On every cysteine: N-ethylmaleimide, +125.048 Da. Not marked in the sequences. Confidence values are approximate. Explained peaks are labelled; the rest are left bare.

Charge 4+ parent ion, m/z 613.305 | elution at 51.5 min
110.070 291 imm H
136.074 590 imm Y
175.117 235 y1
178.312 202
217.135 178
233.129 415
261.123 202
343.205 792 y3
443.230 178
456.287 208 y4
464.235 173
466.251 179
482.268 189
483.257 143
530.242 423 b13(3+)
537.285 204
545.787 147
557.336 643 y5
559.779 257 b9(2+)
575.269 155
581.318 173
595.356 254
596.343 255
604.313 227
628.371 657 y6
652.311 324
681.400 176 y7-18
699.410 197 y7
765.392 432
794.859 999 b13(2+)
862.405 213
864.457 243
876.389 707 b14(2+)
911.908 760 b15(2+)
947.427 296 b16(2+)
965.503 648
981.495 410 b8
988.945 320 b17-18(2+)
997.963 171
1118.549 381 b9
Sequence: GRVPWTFHHPEEDYAATLPAR
P(correct): 90%
Mods: none
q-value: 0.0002

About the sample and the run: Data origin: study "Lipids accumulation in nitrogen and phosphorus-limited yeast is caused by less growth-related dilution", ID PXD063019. The study covers Yarrowia lipolytica and Rhodotorula toruloides. Sample conditions: strain: IFO0880; material: cells; method: label-free data-dependent acquisition, Orbitrap Fusion Lumos. Peptides were produced with trypsin as the protease. Spectra were acquired by HCD fragmentation.